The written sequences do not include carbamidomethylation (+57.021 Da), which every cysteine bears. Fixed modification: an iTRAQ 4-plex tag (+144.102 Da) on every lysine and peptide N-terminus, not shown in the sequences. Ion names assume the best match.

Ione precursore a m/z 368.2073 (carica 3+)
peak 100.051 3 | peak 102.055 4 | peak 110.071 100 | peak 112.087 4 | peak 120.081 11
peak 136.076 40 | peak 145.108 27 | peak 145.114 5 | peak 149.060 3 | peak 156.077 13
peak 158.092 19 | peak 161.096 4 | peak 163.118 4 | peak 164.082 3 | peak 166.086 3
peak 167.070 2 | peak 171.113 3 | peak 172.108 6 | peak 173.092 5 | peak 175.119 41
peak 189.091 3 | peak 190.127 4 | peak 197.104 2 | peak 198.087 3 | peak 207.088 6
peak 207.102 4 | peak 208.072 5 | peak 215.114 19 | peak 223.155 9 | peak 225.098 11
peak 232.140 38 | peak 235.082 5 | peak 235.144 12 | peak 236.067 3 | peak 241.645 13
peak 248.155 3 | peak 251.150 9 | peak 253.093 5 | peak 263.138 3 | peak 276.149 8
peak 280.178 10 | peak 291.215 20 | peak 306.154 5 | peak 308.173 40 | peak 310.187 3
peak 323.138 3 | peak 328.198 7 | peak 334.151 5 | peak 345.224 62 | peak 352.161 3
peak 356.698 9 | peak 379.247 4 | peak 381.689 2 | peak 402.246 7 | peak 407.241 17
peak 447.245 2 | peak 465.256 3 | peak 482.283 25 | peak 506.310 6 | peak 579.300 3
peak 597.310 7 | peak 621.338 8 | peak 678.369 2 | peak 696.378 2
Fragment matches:
* 175.119 = y1
* 232.140 = y2
* 345.224 = y3
* 482.283 = y4
* 241.645 = y4 2+
* 597.310 = y5
* 696.378 = y6
* 308.173 = b1
* 407.241 = b2
* 506.310 = b3
* 621.338 = b4
* 158.092 = y1-NH3
* 215.114 = y2-NH3
* 328.198 = y3-NH3
* 465.256 = y4-NH3
* 280.178 = a1
* 379.247 = a2
* 171.113 = internal LG
* 223.155 = internal HL-CO
* 225.098 = internal N[Deamidated]H-CO
* 251.150 = internal HL
* 253.093 = internal N[Deamidated]H
* 352.161 = internal VN[Deamidated]H
* 110.071 = immonium H
* 112.087 = immonium R-NH3
* 136.076 = immonium Y
* 145.108 = whole tag
Peptide: YVVN[Deamidated]HLGR
Confidence: near certain
PTMs: deamidation on N4
Chemical formula: C47[13C]3H79N14[15N]O13
Monoisotopic mass: 1101.6053 Da
Bonds covered: 7 of 7
From protein: NADH dehydrogenase [ubiquinone] 1 alpha subcomplex subunit 9, mitochondrial (Ndufa9, Q9DC69)
Position in protein: 68-75
Precursor neutral mass: 1101.600 Da

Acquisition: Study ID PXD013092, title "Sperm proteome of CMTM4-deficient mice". Taxonomy: Mus musculus. Proteolysis was carried out with trypsin. Instrument of acquisition: Q Exactive.